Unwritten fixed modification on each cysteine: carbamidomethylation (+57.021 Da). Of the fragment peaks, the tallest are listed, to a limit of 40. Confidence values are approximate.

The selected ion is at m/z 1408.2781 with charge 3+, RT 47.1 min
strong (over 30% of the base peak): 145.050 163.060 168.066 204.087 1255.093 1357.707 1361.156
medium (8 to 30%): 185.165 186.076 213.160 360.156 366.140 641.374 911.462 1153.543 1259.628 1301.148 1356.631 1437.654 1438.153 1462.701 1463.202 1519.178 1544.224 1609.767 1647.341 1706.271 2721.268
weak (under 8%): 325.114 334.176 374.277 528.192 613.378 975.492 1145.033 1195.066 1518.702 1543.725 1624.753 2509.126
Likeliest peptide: no peptide assigned
Observed mass: 4221.812 Da

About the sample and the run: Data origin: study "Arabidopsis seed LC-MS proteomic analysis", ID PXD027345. Organism of origin: Arabidopsis thaliana. The study follows total protein levels in Arabidopsis seeds at five physiological stages of germination: dry seed and 6, 26, 48 and 72 hours after imbibition, each in three biological replicates. The proteome was compared with total and polysome-associated mRNA from the same extracts to test whether changes in polysome association precede changes in protein abundance. Sample conditions: strain: Columbia-0; material: germinating seeds; genotype: wild type; extract: total protein, chloroform/methanol precipitation, tryptic digest. The protease used was trypsin. The mass spectrometer used was Q Exactive HF, with HCD as the fragmentation method.